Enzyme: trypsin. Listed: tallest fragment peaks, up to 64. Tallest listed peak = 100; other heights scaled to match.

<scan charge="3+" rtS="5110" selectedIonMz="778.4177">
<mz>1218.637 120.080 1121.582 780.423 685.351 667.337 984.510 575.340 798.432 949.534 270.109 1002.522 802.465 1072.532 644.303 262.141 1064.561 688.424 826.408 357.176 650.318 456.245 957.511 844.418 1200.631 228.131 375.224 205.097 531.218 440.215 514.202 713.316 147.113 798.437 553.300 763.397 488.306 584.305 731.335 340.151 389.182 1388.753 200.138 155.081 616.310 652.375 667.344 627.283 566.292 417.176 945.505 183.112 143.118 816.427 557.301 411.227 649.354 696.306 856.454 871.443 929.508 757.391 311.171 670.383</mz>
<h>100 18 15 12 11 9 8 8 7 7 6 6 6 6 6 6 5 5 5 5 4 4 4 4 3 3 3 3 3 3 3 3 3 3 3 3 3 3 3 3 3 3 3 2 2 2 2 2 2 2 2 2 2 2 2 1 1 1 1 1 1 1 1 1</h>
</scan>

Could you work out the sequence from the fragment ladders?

At charge 3+, a precursor m/z of 778.4177 gives a neutral mass of 2332.231 Da.

y series, read from the C-terminus, beginning at water plus a proton (19.018):
y1 147.113: +128.095 = K
y2 262.141: +115.028 = D
y3 375.224: +113.083 = L/I
y4 488.306: +113.082 = L/I
y5 575.340: +87.034 = S
y6 688.424: +113.084 = L/I
y7 802.465: +114.041 = N
y8 949.534: +147.069 = F
y9 1064.561: +115.027 = D
y10 1121.582: +57.021 = G
y11 1218.637: +97.055 = P
y13 1388.753: +170.116 = tentatively A + V, or G + L/I, order unknown
Going from the last y ion to the whole peptide (MH+): 944.49 = an unread stretch

b fragments, read from the N-terminus, starting with one proton (1.007):
b? 357.176: +356.169 = an unread stretch
b? 456.245: +99.069 = V
b? 584.305: +128.060 = Q
b? 685.351: +101.046 = T
b? 798.437: +113.086 = L/I
b? 945.505: +147.068 = F
b? 1002.522: +57.017 = G

From b 1002.522, y 1218.637 and the neutral mass: 113.09 = L/I

Result: [356.169]VQTLFGLPGDFNLSLLDK, incomplete where a mass is shown. I and L are not distinguished.

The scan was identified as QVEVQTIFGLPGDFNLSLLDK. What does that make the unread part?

- QVE: calculated 356.170, observed 356.169
Its calculated mass is 2332.231 Da, and the precursor gives 2332.231.

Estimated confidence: 99%
Annotated peaks:
m/z 147.113: y1
m/z 262.141: y2
m/z 375.224: y3
m/z 488.306: y4
m/z 575.340: y5
m/z 688.424: y6
m/z 802.465: y7
m/z 949.534: y8
m/z 1064.561: y9
m/z 1121.582: y10
m/z 1218.637: y11
m/z 1388.753: y13
m/z 357.176: b3
m/z 456.245: b4
m/z 584.305: b5
m/z 685.351: b6
m/z 798.437: b7
m/z 945.505: b8
m/z 1002.522: b9
m/z 1200.631: y11-H2O
m/z 340.151: b3-NH3
m/z 566.292: b5-H2O
m/z 667.344: b6-H2O
m/z 780.423: b7-H2O
m/z 984.510: b9-H2O
m/z 200.138: a2
m/z 155.081: internal PG
m/z 205.097: internal FG
m/z 270.109: internal PGD
m/z 417.176: internal PGDF
m/z 531.218: internal PGDFN
m/z 644.303: internal PGDFNL
m/z 120.080: imm(F)